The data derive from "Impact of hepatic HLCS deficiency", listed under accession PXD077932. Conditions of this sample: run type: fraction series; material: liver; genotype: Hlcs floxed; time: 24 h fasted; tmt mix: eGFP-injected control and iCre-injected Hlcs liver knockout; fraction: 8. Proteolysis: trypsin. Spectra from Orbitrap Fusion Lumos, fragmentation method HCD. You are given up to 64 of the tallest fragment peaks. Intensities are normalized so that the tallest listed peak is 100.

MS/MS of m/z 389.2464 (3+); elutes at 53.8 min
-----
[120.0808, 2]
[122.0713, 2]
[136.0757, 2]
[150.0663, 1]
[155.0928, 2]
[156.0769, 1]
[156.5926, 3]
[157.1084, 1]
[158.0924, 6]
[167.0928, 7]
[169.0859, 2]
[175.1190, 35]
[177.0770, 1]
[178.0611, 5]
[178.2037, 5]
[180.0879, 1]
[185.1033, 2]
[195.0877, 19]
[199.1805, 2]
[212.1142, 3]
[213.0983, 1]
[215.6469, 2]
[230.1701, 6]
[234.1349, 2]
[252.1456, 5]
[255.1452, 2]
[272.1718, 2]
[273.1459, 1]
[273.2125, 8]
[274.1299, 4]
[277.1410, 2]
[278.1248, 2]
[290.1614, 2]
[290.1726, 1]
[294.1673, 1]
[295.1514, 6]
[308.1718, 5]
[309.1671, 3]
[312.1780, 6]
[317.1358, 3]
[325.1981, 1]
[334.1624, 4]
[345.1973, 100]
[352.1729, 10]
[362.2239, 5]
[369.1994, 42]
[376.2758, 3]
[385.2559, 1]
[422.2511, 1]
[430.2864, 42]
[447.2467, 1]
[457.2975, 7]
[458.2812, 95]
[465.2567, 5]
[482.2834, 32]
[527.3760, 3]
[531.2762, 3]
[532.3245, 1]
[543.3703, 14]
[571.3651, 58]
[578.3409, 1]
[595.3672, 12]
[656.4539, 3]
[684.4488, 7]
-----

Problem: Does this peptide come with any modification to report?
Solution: Yes, specifically a TMT 6/10/11-plex tag on the N-terminus.

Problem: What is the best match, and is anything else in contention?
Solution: (+229.16)-DILLIGHR 99%

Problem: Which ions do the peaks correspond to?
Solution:
* 156.5926 = y(2)++
* 157.1084 = y(1)-H2O
* 158.0924 = y(1)-NH3
* 167.0928 = internal GH-CO
* 175.1190 = y(1)
* 185.1033 = y(3)++
* 195.0877 = internal GH
* 230.1701 = intact tag
* 294.1673 = y(2)-H2O
* 295.1514 = y(2)-NH3
* 308.1718 = internal IGH
* 312.1780 = y(2)
* 345.1973 = b(1)
* 352.1729 = y(3)-NH3
* 369.1994 = y(3)
* 430.2864 = a(2)
* 458.2812 = b(2)
* 465.2567 = y(4)-NH3
* 482.2834 = y(4)
* 543.3703 = a(3)
* 571.3651 = b(3)
* 578.3409 = y(5)-NH3
* 595.3672 = y(5)
* 656.4539 = a(4)
* 684.4488 = b(4)

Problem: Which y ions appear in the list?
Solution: y1, y2, y3, y4 and y5.

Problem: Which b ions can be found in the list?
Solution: b1, b2, b3 and b4.